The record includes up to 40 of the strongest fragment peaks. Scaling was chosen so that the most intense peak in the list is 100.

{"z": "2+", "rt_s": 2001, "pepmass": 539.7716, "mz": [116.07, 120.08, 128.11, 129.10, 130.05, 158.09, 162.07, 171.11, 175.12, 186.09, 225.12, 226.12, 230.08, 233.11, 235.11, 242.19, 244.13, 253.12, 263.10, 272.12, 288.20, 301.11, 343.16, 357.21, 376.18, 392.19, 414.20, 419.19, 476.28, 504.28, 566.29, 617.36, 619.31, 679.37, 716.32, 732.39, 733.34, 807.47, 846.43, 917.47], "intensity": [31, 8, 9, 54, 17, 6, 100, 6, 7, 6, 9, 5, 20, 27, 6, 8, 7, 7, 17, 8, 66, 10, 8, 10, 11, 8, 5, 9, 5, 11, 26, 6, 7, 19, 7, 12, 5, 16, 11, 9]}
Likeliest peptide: IKDFLDNAE(me)
Assignment confidence: fairly confident
Molecular formula: C48H75N11O17 | Error: -5.2 ppm | Backbone bonds with an ion: 7 of 8 | Source protein: Cell division protein FtsA (ftsA, A5FIX0) | Residues the ladder does not order: I1-K2
Peak identities: 162.07 (y(1)), 233.11 (y(2)), 732.39 (b(6)), 376.18 (int(DFL)), 504.28 (b(4)), 846.43 (b(7)), 301.11 (int(DNA)), 357.21 (b(3)), 917.47 (b(8)), 242.19 (b(2)), 120.08 (immonium F), 343.16 (int(LDN)), 244.13 (b(4)-NH3(2+)), 617.36 (b(5)), 476.28 (a(4)), 414.20 (int(LDNA))

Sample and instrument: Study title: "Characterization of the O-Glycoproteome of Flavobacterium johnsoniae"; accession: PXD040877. In terms of species, the sample is from Flavobacterium johnsoniae UW101. Sample details: strain: UW101; material: soluble fraction; extract: SDS-PAGE gel bands, trypsin digest. Proteolysis: trypsin. Acquisition was done on Orbitrap Fusion Lumos.